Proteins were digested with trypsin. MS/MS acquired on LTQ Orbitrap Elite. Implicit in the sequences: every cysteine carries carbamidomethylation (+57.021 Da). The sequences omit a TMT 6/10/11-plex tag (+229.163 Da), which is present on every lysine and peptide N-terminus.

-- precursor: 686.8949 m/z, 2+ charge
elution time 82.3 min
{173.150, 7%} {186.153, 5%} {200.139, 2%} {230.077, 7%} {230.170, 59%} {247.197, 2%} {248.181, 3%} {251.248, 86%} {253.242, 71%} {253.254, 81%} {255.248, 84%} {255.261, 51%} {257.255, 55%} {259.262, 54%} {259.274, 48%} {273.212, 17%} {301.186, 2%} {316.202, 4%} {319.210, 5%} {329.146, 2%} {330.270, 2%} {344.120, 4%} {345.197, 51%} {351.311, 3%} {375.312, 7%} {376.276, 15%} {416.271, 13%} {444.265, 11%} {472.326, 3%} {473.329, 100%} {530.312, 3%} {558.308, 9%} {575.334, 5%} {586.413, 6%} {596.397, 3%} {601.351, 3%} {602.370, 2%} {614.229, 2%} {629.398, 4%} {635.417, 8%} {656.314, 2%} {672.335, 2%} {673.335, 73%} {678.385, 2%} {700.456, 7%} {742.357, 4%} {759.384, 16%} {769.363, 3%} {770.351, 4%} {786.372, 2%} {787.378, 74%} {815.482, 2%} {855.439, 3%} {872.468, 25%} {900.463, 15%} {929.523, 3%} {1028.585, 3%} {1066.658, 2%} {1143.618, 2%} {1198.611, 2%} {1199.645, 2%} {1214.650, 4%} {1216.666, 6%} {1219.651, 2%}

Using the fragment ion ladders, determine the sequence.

The 2+ precursor at m/z 686.8949 corresponds to a neutral mass of 1371.775 Da.

Series: y; read from: C-terminus; start: water plus a proton (19.018):
y1 376.276: +357.258 = K(+229.16)
y2 473.329: +97.053 = P
y3 586.413: +113.084 = L/I
y4 700.456: +114.043 = N
y5 815.482: +115.026 = D
y6 929.523: +114.041 = N
y7 1028.585: +99.062 = V
Last y ion to MH+: 344.20 = D with the terminal +229.16

b series (read from the N-terminus; start 1.007, a proton):
b1 345.197: +344.190 = D with the terminal +229.16
b2 444.265: +99.068 = V
b3 558.308: +114.043 = N
b4 673.335: +115.027 = D
b5 787.378: +114.043 = N
b6 900.463: +113.085 = L/I
Gap between the last b ion and the whole peptide (MH+, less water): 454.31 = a gap consistent with K(+229.16) + P

The peptide assignment is DVNDNIPK, for which the calculated mass is 1371.776 Da. Note that the steps do not separate L from I.

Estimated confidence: secure
Annotated peaks: 230.170 (tag ion), 329.146 (int VND), 344.120 (int NDN), 345.197 (b1), 376.276 (y1), 416.271 (a2), 444.265 (b2), 473.329 (y2), 530.312 (a3), 558.308 (b3), 586.413 (y3), 656.314 (b4-NH3), 673.335 (b4), 678.385 (precursor-NH3++), 700.456 (y4), 759.384 (a5), 769.363 (b5-H2O), 770.351 (b5-NH3), 787.378 (b5), 815.482 (y5), 872.468 (a6), 900.463 (b6), 929.523 (y6), 1028.585 (y7)